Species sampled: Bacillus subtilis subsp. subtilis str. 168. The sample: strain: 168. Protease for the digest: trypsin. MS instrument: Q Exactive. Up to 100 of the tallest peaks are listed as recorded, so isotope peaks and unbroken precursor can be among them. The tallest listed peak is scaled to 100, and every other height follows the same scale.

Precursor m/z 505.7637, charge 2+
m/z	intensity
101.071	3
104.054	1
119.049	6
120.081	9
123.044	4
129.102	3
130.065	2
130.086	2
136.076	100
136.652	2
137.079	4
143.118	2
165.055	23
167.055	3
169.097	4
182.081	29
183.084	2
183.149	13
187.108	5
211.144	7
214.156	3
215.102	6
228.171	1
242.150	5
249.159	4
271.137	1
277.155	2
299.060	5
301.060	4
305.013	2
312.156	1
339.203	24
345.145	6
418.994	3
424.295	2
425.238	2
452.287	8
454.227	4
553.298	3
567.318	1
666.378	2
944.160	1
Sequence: VDPIQLYY (99%)
Modified residues: none | Elemental formula: C49H71N9O14 | Calculated monoisotopic mass: 1009.5120 Da | Error: +0.8 ppm | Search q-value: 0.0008 | Protein match: Iron-sulfur cluster assembly protein SufD (sufD, O32165) | Protein's organism: Bacillus subtilis | Observed mass: 1009.513 Da | Cleavage: one end was not made by the enzyme
Assigned peaks: imm Q = 101.071, imm Y = 136.076, imm Y M+1 = 137.079, y1 = 182.081, y1 M+1 = 183.084, internal PI-CO = 183.149, a2 = 187.108, internal PI = 211.144, internal IQ-CO = 214.156, b2 = 215.102, internal IQ = 242.150, internal LY-CO = 249.159, internal LY = 277.155, b3 = 312.156, internal PIQ = 339.203, y2 = 345.145, b4 = 425.238, internal PIQL = 452.287, internal DPIQ = 454.227, b5 = 553.298, b6 = 666.378